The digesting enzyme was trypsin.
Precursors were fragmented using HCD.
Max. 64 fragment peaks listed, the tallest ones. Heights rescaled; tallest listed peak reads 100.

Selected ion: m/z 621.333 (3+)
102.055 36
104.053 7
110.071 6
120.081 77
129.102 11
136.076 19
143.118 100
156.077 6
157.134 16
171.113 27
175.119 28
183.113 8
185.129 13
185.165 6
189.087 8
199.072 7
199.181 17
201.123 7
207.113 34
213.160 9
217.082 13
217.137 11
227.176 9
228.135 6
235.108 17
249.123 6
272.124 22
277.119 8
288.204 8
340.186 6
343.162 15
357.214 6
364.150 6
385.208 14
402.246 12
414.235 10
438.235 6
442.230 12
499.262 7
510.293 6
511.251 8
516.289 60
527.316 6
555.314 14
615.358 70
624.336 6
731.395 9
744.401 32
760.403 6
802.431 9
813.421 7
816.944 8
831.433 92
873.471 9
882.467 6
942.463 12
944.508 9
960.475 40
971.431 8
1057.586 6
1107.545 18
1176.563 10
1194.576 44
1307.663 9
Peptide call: GLGDVLISFESEVNNIR
Confidence: 90%
Other candidates: -
Formula: C81H132N22O28; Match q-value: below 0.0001; Precursor neutral mass: 1860.977 Da
What each peak is:
102.055: Imm-E
120.081: Imm-F
143.118: a2
171.113: b2
175.119: y1
183.113: int IS-H2O
185.165: int VL-CO
189.087: int ES-CO
199.072: int ES-H2O
199.181: int LI-CO
201.123: int IS
207.113: int SF-CO
213.160: int VL
217.082: int ES
227.176: int LI
228.135: b3
235.108: int SF
249.123: int FE-CO
272.124: int GDV
277.119: int FE
288.204: y2
343.162: b4
364.150: int SFE
385.208: int LGDV
402.246: y3
414.235: a5
442.230: b5
499.262: y4-NH3
516.289: y4
527.316: a6
555.314: b6
615.358: y5
744.401: y6
760.403: y13 2+
813.421: y7-H2O
831.433: y7
942.463: y8-H2O
960.475: y8
1107.545: y9
1176.563: y10-H2O
1194.576: y10
1307.663: y11